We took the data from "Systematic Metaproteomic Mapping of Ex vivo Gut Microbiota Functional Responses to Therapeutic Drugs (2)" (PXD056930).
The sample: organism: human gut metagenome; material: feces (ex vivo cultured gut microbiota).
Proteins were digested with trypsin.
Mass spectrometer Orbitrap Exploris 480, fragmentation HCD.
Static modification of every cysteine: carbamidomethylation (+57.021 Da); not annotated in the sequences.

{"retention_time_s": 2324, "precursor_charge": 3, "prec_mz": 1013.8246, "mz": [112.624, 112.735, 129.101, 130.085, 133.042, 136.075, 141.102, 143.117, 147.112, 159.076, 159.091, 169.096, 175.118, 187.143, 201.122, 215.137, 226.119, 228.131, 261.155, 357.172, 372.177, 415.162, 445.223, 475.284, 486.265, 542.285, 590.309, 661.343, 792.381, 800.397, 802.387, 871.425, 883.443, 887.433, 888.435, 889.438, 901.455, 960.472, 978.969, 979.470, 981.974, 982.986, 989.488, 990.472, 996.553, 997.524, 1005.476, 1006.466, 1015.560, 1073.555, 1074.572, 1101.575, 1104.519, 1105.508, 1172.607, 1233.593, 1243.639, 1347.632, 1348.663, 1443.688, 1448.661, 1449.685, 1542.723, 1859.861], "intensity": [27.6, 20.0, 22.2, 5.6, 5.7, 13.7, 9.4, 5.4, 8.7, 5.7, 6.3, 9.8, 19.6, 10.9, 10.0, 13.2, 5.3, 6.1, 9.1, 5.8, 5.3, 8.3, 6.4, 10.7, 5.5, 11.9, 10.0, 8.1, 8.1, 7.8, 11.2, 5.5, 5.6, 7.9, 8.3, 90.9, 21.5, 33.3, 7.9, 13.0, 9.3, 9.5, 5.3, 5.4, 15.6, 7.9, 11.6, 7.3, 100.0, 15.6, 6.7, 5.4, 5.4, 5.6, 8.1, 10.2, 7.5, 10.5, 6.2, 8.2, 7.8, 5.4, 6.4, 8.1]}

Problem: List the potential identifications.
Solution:
- TLTKDDQVISAASCTTNCLAPMADTLNK | high

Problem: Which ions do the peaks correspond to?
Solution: 129.101 y1-H2O | 130.085 y1-NH3 | 133.042 C(cam) immonium | 141.102 AP-CO internal | 147.112 y1 | 159.076 SA internal | 169.096 AP internal | 187.143 a2 | 201.122 IS internal | 215.137 b2 | 228.131 QV internal | 261.155 y2 | 415.162 PMAD internal | 445.223 y8++ | 475.284 y4 | 542.285 b5-NH3 | 590.309 y5 | 661.343 y6 | 792.381 y7 | 802.387 b7 | 871.425 y8-H2O | 883.443 b8-H2O | 889.438 y8 | 901.455 b8 | 960.472 y9 | 997.524 b9-NH3 | 1073.555 y10 | 1101.575 b10 | 1172.607 b11 | 1233.593 y11 | 1243.639 b12 | 1347.632 y12 | 1448.661 y13